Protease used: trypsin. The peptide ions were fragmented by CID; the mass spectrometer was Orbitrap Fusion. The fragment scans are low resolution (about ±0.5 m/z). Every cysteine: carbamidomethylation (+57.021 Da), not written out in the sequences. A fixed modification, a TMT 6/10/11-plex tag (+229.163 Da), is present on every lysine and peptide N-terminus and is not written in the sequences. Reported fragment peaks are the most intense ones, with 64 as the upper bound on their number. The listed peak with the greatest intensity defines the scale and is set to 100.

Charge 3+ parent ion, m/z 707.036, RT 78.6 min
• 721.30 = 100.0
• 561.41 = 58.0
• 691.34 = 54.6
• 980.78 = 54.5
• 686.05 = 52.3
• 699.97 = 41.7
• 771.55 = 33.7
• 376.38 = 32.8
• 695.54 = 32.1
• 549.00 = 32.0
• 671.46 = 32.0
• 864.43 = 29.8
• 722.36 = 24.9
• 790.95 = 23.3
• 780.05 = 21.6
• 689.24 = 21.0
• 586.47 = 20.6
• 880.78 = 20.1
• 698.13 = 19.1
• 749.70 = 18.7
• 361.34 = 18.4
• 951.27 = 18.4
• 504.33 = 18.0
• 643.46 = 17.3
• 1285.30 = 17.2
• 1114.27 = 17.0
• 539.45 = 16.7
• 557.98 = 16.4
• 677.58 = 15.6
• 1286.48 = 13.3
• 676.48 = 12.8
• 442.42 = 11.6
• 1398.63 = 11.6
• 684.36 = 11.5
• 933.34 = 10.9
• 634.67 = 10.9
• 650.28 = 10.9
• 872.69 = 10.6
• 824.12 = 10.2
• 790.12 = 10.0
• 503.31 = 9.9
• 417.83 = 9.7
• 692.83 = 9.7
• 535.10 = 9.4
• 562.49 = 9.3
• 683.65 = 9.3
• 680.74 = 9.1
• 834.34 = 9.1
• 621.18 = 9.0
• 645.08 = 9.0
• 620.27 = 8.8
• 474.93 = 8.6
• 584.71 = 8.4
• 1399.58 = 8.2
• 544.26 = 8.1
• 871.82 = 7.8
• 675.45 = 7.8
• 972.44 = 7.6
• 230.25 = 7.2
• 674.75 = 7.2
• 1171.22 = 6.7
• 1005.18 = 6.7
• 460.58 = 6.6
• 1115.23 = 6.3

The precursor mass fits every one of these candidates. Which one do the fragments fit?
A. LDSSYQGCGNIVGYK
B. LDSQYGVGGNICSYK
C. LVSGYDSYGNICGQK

Result: C, LVSGYDSYGNICGQK. b and y ions that find a matching peak: 4 for A, 2 for B and 21 for C.

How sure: very high, 99%
Annotated peaks: {"376.38": "y1", "504.33": "y2", "561.41": "y3", "721.30": "y4", "361.34": "y4^2", "834.34": "y5", "417.83": "y5^2", "474.93": "y6^2", "503.31": "y7^2", "584.71": "y8^2", "686.05": "y10^2", "442.42": "b2", "864.43": "b6", "557.98": "b8^2", "643.46": "b10^2", "1398.63": "b11", "699.97": "b11^2", "780.05": "b12^2", "872.69": "b14^2", "544.26": "y3-17", "549.00": "b8-18^2", "586.47": "b4 or b9^2", "562.49": "y3+i", "722.36": "y4+i", "1399.58": "b11+i"}